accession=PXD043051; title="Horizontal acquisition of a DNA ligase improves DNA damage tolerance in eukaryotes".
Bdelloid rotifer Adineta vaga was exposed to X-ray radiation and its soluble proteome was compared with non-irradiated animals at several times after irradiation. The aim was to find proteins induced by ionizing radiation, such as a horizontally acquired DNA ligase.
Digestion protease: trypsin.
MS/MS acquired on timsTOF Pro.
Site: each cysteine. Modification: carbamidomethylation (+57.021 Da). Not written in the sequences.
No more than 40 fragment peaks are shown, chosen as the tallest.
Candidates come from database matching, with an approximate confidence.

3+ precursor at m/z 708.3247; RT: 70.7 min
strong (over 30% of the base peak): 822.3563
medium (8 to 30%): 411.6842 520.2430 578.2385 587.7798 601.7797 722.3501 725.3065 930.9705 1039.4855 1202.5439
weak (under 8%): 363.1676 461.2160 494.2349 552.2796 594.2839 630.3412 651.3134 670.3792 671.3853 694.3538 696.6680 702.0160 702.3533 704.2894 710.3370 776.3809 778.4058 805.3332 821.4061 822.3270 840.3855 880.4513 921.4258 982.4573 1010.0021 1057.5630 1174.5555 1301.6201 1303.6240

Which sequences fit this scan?
#1 DLDLHGAPYGYVPFCENR - almost certain, 99%

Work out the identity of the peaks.
y6(2+) 411.6842
y7(2+) 461.2160
b10(2+) 520.2430
y4 578.2385
b5 594.2839
b11(2+) 601.7797
b6 651.3134
a7 694.3538
b7 722.3501
y5 725.3065
y6-17 805.3332
y6 822.3563
y7 921.4258
b9 982.4573
b10 1039.4855
a11 1174.5555
b11 1202.5439
b12 1301.6201

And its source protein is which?
PHD-type domain-containing protein (XAT740_LOCUS17707, A0A814N4J9, Adineta ricciae), residues 2536 to 2553 (shared; other genes: 9).